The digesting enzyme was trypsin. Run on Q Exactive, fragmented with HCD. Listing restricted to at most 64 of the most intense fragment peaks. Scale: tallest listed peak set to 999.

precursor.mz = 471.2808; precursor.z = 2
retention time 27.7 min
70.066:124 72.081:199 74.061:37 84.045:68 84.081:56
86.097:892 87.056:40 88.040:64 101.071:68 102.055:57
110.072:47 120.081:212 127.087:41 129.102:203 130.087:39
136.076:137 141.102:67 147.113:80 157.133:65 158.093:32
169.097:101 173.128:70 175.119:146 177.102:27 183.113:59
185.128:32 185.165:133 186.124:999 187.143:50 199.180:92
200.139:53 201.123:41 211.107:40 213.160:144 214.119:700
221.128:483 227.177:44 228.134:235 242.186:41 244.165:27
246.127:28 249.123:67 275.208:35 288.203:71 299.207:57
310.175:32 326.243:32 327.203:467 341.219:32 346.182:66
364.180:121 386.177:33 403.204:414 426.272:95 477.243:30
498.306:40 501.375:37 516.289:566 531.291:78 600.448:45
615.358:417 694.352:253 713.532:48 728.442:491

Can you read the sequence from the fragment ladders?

The precursor sits at m/z 471.2808 with charge 2+, so the neutral mass is 940.547 Da.

Series: y; read from: C-terminus; start: water plus a proton (19.018):
y1 175.119: +156.101 = R
y? 346.182: +171.063 = a gap consistent with G + N
y? 403.204: +57.022 = G
y? 516.289: +113.085 = L/I
y? 615.358: +99.069 = V
y? 728.442: +113.084 = L/I
Step from the last y ion to MH+: 213.11 = a gap consistent with G + R, or N + V

b ladder as read from the N-terminus, with a proton (1.007) as the base:
b2 214.119: +213.112 = a gap consistent with G + R, or N + V
b3 327.203: +113.084 = L/I
b4 426.272: +99.069 = V

From these steps alone: [213.112]LVLG[171.063]R. Any L could be I.

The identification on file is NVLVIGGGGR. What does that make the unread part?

NV weighs 213.111, for the gap of 213.112.
GGG weighs 171.064, for the gap of 171.063.
Peptide mass: 940.545 Da (calculated).

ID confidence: 0.99
Annotated peaks:
  175.119 y1
  346.182 y4
  403.204 y5
  516.289 y6
  615.358 y7
  728.442 y8
  214.119 b2
  327.203 b3
  426.272 b4
  158.093 y1-NH3
  386.177 y5-NH3
  310.175 b3-NH3
  87.056 a1
  186.124 a2
  299.207 a3
  185.165 int(VL-CO)
  213.160 int(VL)
  228.134 int(IGG)
  326.243 int(LVI)
  72.081 V immonium
  86.097 L/I immonium